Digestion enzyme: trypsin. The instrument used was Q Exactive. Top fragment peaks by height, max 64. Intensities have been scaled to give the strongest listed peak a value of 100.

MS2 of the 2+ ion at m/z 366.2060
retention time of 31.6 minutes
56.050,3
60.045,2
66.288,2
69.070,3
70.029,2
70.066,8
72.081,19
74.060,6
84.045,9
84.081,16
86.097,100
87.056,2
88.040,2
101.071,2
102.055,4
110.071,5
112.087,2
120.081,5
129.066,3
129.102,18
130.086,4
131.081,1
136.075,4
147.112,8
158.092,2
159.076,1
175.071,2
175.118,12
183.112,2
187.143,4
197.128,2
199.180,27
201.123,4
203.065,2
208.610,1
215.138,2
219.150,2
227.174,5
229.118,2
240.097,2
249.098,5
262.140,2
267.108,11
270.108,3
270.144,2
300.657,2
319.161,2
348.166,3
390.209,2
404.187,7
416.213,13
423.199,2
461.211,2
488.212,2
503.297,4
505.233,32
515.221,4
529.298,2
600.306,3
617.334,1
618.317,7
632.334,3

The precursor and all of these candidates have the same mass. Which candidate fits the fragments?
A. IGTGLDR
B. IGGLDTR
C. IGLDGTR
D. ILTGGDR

D, which is ILTGGDR.

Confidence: very likely
Annotation:
ion	m/z
imm L/I	86.097
y5	505.233
a2	199.180
y1	175.118
y6	618.317
y4	404.187
imm T	74.060
b2	227.174
internal-LT-CO	187.143
y6-H2O	600.306
internal-LT	215.138
imm D	88.040
y1-NH3	158.092
y6-H2O++	300.657
y5-NH3	488.212
internal-LT-H2O	197.128
imm R-NH3	112.087
internal-TG-CO	131.081
internal-TG	159.076